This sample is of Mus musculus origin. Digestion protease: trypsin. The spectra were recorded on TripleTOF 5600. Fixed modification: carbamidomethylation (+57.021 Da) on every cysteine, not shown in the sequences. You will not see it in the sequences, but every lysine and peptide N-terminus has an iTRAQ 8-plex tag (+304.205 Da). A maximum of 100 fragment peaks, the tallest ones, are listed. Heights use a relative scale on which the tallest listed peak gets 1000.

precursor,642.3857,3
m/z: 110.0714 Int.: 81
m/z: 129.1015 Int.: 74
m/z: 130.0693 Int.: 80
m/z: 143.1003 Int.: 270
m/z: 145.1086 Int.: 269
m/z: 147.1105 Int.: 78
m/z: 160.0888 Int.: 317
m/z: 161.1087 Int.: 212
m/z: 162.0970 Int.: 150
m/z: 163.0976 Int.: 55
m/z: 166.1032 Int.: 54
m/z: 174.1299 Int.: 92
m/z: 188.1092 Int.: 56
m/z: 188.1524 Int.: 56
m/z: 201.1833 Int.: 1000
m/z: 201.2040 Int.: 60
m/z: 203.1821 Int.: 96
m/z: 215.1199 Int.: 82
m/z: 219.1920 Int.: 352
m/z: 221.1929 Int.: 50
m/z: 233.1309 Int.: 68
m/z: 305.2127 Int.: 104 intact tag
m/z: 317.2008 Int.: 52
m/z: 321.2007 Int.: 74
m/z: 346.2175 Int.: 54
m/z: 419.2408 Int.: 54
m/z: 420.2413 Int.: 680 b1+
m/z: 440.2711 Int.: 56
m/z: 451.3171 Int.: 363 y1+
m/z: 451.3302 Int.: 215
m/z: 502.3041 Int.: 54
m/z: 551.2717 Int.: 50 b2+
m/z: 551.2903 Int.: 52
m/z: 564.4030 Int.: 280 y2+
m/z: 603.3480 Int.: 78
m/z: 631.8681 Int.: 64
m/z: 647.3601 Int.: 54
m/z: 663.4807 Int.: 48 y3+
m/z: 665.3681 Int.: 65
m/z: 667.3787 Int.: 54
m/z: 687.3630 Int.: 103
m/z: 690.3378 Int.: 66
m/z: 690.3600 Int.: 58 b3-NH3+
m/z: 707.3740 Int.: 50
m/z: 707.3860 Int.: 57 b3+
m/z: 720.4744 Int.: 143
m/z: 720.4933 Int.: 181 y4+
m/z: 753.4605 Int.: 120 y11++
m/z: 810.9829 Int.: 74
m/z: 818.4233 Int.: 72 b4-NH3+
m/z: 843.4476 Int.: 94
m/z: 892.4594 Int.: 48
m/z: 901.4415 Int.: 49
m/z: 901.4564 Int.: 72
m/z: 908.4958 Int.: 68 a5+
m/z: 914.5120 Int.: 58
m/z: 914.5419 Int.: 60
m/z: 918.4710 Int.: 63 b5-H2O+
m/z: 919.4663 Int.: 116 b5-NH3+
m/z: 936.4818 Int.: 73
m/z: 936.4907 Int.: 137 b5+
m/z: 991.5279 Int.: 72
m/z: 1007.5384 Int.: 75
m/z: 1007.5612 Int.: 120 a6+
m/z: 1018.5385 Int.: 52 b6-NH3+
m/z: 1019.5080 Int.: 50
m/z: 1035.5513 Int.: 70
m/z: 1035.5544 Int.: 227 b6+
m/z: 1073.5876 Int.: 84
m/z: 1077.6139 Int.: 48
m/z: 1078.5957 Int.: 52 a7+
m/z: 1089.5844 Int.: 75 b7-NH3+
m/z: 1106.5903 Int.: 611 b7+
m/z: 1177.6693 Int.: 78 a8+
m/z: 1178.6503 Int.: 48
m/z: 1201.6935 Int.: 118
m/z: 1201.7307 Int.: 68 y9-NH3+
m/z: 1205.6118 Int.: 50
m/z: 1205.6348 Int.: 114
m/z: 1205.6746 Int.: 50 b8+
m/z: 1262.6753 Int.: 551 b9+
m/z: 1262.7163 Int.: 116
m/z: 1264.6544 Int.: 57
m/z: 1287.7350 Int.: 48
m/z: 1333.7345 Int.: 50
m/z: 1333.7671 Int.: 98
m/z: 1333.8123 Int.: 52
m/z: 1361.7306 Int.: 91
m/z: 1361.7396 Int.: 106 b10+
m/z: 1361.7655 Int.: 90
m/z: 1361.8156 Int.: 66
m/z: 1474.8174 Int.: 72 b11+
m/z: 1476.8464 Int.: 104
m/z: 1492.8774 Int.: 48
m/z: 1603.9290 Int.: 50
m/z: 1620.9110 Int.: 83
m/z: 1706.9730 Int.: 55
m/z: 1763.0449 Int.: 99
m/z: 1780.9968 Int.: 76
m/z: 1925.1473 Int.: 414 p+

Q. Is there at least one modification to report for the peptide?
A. No, none to report.

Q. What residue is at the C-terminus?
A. That is lysine (K).

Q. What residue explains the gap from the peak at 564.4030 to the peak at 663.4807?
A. gap=99.0777; residue=valine (V); residue mass=99.0684

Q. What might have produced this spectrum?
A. DMRQTVAVGVIK (0.99)

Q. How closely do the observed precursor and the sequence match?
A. theoretical_mz=642.3869; error=-1.9 ppm.